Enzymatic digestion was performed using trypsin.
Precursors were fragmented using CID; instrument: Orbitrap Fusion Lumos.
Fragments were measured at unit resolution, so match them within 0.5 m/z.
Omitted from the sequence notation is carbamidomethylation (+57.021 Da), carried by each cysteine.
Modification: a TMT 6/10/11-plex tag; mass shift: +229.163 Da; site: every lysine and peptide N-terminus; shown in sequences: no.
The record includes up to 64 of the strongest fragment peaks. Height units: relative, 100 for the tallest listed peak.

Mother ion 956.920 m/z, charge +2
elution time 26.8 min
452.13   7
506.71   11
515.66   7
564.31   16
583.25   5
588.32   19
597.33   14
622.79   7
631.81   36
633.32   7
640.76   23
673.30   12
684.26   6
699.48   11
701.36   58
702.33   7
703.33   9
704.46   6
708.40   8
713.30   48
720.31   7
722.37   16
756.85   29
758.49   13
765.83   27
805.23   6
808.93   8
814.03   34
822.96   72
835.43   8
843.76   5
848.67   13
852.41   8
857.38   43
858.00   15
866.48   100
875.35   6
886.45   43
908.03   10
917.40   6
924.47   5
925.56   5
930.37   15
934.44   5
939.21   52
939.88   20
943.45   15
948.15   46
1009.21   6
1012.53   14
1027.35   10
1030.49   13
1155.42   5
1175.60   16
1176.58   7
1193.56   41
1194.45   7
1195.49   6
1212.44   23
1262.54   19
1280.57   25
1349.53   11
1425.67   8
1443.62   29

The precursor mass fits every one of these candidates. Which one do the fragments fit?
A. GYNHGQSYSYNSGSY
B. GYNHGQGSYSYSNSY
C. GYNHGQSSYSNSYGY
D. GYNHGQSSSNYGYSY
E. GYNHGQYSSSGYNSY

The peptide is GYNHGQGSYSYSNSY (B).

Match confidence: high, 99%
Interpreted peaks: y4-H2O 452.13, b3 564.31, b9^2+ 597.33, y5 633.32, b10^2+ 640.76, a4 673.30, b4-NH3 684.26, b4 701.36, y6-NH3 703.33, y6 720.31, b11^2+ 722.37, b5 758.49, b12^2+ 765.83, y14^2+ 814.03, b13^2+ 822.96, b14^2+ 866.48, b6 886.45, b7-H2O 925.56, b7 943.45, prec-H2O^2+ 948.15, b8-H2O 1012.53, y9 1027.35, b8 1030.49, y10 1155.42, b9-H2O 1175.60, b9 1193.56, y11 1212.44, b10-H2O 1262.54, b10 1280.57, y12 1349.53, b11-H2O 1425.67, b11 1443.62